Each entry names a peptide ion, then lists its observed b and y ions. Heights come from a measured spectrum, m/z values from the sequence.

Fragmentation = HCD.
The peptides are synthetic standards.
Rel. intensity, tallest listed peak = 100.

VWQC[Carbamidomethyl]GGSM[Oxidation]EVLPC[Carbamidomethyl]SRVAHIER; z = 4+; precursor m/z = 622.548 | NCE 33
• 175.119 → 12 = y1;
• 286.155 → 14 = b2;
• 408.880 → 7 = y10+++;
• 414.214 → 4 = b3;
• 417.246 → 2 = y3;
• 484.275 → 2 = y8++;
• 564.291 → 5 = y9++;
• 571.624 → 1 = y14+++;
• 574.244 → 1 = b4;
• 612.817 → 100 = y10++;
• 625.342 → 2 = y5;
• 669.359 → 55 = y11++;
• 691.992 → 1 = y18+++;
• 718.893 → 28 = y12++;
• 724.410 → 2 = y6;
• 728.676 → 4 = b19+++;
• 783.414 → 28 = y13++;
• 856.932 → 3 = y14++;
• 900.448 → 2 = y15++;
• 922.355 → 2 = b8;
• 928.959 → 3 = y16++;
• 957.470 → 6 = y17++;
• 1051.397 → 2 = b9

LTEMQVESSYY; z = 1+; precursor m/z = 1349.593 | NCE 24
• 344.182 → 4 = b3;
• 475.222 → 6 = b4;
• 519.209 → 1 = y4;
• 603.281 → 33 = b5;
• 648.251 → 6 = y5;
• 702.349 → 100 = b6;
• 747.320 → 23 = y6;
• 831.392 → 96 = b7;
• 875.378 → 21 = y7;
• 918.424 → 64 = b8;
• 1005.456 → 68 = b9;
• 1006.419 → 12 = y8;
• 1135.461 → 6 = y9;
• 1168.519 → 70 = b10

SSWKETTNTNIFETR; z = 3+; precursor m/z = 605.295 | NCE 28
• 175.071 → 11 = b2;
• 175.119 → 3 = y1;
• 276.167 → 19 = y2;
• 276.642 → 3 = y4++;
• 333.184 → 2 = y5++;
• 361.151 → 2 = b3;
• 405.209 → 27 = y3;
• 440.730 → 1 = y7++;
• 467.717 → 2 = b8++;
• 489.246 → 3 = b4;
• 518.241 → 8 = b9++;
• 552.278 → 100 = y4;
• 575.262 → 4 = b10++;
• 618.288 → 4 = b5;
• 631.804 → 6 = b11++;
• 665.362 → 34 = y5;
• 719.336 → 9 = b6;
• 727.368 → 4 = y12++;
• 779.405 → 24 = y6;
• 820.384 → 13 = b7;
• 863.923 → 1 = y14++;
• 880.452 → 8 = y7;
• 934.427 → 8 = b8;
• 994.495 → 3 = y8;
• 1035.474 → 3 = b9;
• 1149.517 → 10 = b10;
• 1262.601 → 1 = b11

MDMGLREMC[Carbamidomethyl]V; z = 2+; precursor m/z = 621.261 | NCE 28
• 118.086 → 13 = y1;
• 247.075 → 83 = b2;
• 278.117 → 48 = y2;
• 417.186 → 9 = b7++;
• 498.227 → 6 = y8++;
• 694.301 → 31 = y5;
• 704.322 → 10 = b6;
• 807.385 → 22 = y6;
• 833.364 → 22 = b7;
• 864.407 → 100 = y7;
• 964.405 → 58 = b8;
• 995.447 → 90 = y8;
• 1110.474 → 76 = y9;
• 1124.436 → 18 = b9

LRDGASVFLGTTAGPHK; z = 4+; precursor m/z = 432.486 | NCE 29
• 147.113 → 22 = y1;
• 191.116 → 2 = y3++;
• 255.145 → 3 = y5++;
• 284.172 → 4 = y2;
• 300.659 → 5 = b6++;
• 305.669 → 8 = y6++;
• 343.522 → 6 = y10+++;
• 350.193 → 3 = b7++;
• 356.193 → 7 = y7++;
• 381.224 → 9 = y3;
• 384.704 → 50 = y8++;
• 423.727 → 10 = b8++;
• 438.246 → 23 = y4;
• 441.246 → 40 = y9++;
• 442.241 → 11 = b4;
• 508.780 → 3 = b10++;
• 509.283 → 24 = y5;
• 513.278 → 37 = b5;
• 514.780 → 44 = y10++;
• 559.304 → 3 = b11++;
• 600.310 → 88 = b6;
• 610.331 → 36 = y6;
• 699.378 → 47 = b7;
• 711.378 → 16 = y7;
• 768.400 → 100 = y8;
• 846.447 → 16 = b8;
• 881.484 → 17 = y9

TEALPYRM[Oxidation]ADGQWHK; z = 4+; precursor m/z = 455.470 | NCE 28
• 147.113 → 8 = y1;
• 231.098 → 27 = b2;
• 284.172 → 5 = y2;
• 302.135 → 11 = b3;
• 328.169 → 12 = y5++;
• 415.219 → 2 = b4;
• 468.887 → 91 = y11+++;
• 470.251 → 5 = y3;
• 506.582 → 7 = y12+++;
• 530.261 → 2 = y13+++;
• 572.769 → 3 = y9++;
• 573.275 → 2 = y14+++;
• 654.301 → 11 = y10++;
• 655.331 → 9 = y5;
• 702.828 → 100 = y11++;
• 759.370 → 3 = y12++;
• 770.358 → 2 = y6